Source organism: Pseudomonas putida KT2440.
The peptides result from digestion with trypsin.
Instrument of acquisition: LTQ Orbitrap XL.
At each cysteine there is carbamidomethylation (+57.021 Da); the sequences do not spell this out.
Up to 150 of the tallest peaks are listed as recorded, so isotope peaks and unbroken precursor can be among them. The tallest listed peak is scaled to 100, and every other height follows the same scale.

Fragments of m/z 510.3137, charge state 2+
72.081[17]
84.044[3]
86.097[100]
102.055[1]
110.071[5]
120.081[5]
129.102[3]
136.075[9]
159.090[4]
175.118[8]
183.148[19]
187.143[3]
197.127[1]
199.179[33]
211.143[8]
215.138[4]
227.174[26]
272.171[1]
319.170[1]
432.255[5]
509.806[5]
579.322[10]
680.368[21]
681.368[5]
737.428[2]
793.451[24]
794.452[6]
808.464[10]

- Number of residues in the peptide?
  Residues: 9.

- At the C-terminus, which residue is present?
  R (arginine).

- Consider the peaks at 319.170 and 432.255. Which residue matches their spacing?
  The spacing of 113.085 matches leucine or isoleucine (L/I), whose residue mass is 113.084.

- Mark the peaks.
  y1	175.12
y3	319.17
y4	432.26
y5	579.32
y6	680.37
y7	793.45
b2	227.17
a2	199.18
internal LT-CO	187.14
internal LT-H2O	197.13
internal LT	215.14
Imm-L/I	86.10
Imm-F	120.08
y6 isotope	681.37
y7 isotope	794.45

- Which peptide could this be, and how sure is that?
  LLLTFISGR, 99%

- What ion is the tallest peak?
  Peak at m/z 86.097, assigned Imm-L/I: the immonium ion of leucine or isoleucine.

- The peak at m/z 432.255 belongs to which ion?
  The peak at m/z 432.255 is the ion y4, which here means the last 4 residues (ISGR), charge 1+.

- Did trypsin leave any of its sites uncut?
  Count: 0.